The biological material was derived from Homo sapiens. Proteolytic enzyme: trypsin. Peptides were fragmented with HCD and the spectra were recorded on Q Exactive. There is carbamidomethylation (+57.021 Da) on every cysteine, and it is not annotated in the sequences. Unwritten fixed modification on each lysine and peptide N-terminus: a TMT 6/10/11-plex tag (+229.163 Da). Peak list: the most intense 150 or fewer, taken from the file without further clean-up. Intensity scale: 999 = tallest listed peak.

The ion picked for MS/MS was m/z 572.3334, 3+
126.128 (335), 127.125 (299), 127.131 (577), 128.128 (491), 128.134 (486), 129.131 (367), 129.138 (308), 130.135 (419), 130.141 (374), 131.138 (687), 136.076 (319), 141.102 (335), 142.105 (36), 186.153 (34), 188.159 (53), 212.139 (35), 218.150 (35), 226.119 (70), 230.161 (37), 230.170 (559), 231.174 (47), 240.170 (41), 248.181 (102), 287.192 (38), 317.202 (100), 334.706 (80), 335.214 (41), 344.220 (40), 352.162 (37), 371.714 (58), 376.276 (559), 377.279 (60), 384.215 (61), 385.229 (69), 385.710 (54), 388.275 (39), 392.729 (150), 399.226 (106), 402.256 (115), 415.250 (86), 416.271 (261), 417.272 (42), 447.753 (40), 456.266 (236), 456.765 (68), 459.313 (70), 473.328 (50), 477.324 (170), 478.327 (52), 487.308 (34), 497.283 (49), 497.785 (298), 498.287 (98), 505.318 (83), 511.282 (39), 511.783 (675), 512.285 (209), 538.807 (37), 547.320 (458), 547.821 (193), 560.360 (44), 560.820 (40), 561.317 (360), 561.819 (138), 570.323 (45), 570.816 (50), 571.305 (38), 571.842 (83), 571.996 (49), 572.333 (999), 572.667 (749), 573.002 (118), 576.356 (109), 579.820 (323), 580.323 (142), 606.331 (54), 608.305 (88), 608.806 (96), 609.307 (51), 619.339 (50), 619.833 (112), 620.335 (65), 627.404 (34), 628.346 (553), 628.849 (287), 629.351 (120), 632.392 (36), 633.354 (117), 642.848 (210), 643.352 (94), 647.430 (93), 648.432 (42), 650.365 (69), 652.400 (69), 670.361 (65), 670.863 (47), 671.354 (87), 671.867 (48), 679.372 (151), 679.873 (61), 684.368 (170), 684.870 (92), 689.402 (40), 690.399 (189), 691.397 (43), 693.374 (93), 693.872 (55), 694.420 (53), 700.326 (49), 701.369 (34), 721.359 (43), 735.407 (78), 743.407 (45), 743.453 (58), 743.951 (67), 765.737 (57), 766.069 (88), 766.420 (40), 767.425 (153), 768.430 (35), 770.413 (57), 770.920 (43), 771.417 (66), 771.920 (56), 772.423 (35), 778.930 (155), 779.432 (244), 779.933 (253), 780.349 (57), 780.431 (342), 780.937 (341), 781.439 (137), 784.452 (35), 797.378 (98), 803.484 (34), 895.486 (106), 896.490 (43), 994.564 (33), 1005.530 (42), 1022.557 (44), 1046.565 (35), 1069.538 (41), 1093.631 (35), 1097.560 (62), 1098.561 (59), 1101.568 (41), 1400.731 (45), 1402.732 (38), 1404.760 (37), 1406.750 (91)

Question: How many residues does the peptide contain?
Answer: It has 11 residues.

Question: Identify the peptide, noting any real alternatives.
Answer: SVPRDQINAEK (confidence 0.99)

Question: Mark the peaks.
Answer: p^3 572.333, p^3+i 572.667, tag reporter 131.138, tag reporter 127.131, intact tag 230.170, y1 376.276, tag reporter 128.128, tag reporter 128.134, tag reporter 130.135, tag reporter 130.141, tag reporter 129.131, b8-H2O^2 561.317, tag reporter 126.128, tag reporter 129.138, tag reporter 127.125, b2 416.271, y4 690.399, b5-NH3 767.425, b5^2 392.729, b8-H2O^2+i 561.819, p^3+2i 573.002, y3 576.356, b6-NH3 895.486, b1 317.202, y2 505.318, y9^2 650.365, b4-NH3 652.400, b10^2 670.361, b5-NH3^2 384.215, y1+i 377.279, b10^2+i 670.863, intact tag+i 231.174, b8^2 570.323, b6-NH3+i 896.490, y4+i 691.397, b2+i 417.272, b4^2 335.214, b6-H2O^2 447.753, a2 388.275, b5 784.452, b5-NH3+i 768.430, y7 1046.565, y5 803.484, y2-H2O 487.308

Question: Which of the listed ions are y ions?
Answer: y1, y2, y3, y4, y5, y7 and y9.

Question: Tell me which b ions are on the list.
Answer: b1, b2, b4, b5, b8 and b10.

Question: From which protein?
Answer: Zinc finger protein 638 (ZNF638, Q14966), residues 1420 to 1430.

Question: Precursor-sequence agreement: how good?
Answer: The mass error is +0.3 ppm, as the calculated m/z is 572.3333.